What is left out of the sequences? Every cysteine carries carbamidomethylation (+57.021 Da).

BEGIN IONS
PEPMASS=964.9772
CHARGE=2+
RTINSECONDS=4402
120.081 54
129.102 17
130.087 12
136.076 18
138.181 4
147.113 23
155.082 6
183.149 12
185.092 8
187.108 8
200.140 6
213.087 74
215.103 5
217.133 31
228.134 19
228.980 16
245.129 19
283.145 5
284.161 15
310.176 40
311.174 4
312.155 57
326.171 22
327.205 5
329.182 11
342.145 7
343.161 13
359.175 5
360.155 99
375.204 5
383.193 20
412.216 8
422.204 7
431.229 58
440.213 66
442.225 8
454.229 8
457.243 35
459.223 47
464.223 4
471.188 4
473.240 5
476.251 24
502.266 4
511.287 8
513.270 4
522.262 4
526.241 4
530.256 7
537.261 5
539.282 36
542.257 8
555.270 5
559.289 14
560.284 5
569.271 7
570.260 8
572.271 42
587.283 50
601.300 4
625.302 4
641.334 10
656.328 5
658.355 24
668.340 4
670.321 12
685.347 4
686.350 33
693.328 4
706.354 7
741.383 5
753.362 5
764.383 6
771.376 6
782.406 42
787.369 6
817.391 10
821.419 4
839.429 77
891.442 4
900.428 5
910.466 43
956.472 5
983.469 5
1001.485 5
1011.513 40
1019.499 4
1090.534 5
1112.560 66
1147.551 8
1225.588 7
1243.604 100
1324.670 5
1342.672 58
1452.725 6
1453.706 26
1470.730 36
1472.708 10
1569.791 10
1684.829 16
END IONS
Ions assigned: y_1 at 147.113, y_2 at 310.176, y_3 at 457.243, y_4 at 572.271, y_6 at 782.406, y_7 at 839.429, y_8 at 910.466, y_9 at 1011.513, y_10 at 1112.560, y_11 at 1243.604, y_12 at 1342.672, y_13 at 1470.730, y_14 at 1569.791, y_15 at 1684.829, y_16 2+ at 891.442, b_2 at 245.129, b_3 at 360.155, b_4 at 459.223, b_5 at 587.283, b_6 at 686.350, b_7 at 817.391, b_11 at 1147.551, b_14 at 1472.708, y_1-H2O at 129.102, y_1-NH3 at 130.087, y_3-NH3 at 440.213, y_7-H2O at 821.419, y_11-H2O at 1225.588, y_12-H2O at 1324.670, y_13-H2O at 1452.725, y_13-NH3 at 1453.706, b_3-H2O at 342.145, b_5-H2O at 569.271, b_5-NH3 at 570.260, b_6-H2O at 668.340, b_8-H2O at 900.428, a_2 at 217.133, a_4 at 431.229, a_5 at 559.289, a_6 at 658.355, internal GP at 155.082, internal PD-CO at 185.092, internal DV-CO at 187.108, internal VQ-CO at 200.140, internal PD at 213.087, internal DV at 215.103, internal VQ at 228.134, internal PDV at 312.155, internal PID at 326.171, internal VQV at 327.205, internal DVQ at 343.161, internal QVM at 359.175, internal GPID at 383.193, internal PIDF at 473.240, internal PDVQV at 539.282, internal PDVQVM at 670.321, immonium F at 120.081, immonium Y at 136.076
Candidates, best first: {"FPDVQVMTTAGPIDFYK": "99%"}
Mods: none | Chemical formula: C90H133N19O26S | Monoisotopic mass: 1927.9390 Da | Intensity explained: 85% | Bond coverage: 15 of 16 | Residues the ladder does not order: P12-I13

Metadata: Recorded for this sample: organism: Metallosphaera javensis and Candidatus Micrarchaeota ARM-1; material: whole cells; treatment: co-culture with symbiont ARM-1. Protease: trypsin. MS/MS on Orbitrap Exploris 480, fragmentation by HCD.